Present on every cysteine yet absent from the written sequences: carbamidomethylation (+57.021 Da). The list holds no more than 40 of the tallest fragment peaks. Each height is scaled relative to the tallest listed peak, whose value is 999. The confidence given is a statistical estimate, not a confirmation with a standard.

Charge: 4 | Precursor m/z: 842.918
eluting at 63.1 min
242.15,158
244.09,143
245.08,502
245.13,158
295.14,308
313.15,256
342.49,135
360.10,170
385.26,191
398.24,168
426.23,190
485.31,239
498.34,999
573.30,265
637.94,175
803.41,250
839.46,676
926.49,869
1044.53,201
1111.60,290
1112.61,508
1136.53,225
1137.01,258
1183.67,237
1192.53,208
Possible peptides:
1. GIIPTNLFLQDEDEDEDELAGKSPEDLPLR, probability 60%
2. none of these, probability 40%
Precursor neutral mass: 3367.643 Da
Fragment annotation:
242.15,158 "internal LQ"
244.09,143 "internal QD"
245.08,502 "internal DE"
245.13,158 "none"
295.14,308 "internal PTN-18"
313.15,256 "internal PTN"
342.49,135 "none"
360.10,170 "internal DED"
385.26,191 "y3"
398.24,168 "none"
426.23,190 "internal IPTN"
485.31,239 "none"
498.34,999 "y4"
573.30,265 "internal PTNLF"
637.94,175 "none"
803.41,250 "none"
839.46,676 "y7"
926.49,869 "y8"
1044.53,201 "none"
1111.60,290 "y10"
1112.61,508 "none"
1136.53,225 "y20^2+"
1137.01,258 "none"
1183.67,237 "none"
1192.53,208 "none"

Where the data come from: The sample derives from Mus musculus. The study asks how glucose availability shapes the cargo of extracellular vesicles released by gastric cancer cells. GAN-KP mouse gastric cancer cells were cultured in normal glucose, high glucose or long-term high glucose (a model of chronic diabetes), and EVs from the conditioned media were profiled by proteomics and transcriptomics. Recorded for this sample: strain: GAN-KP gastric cancer cells; material: extracellular vesicles from conditioned medium. The digesting enzyme was trypsin. Recorded on Q Exactive.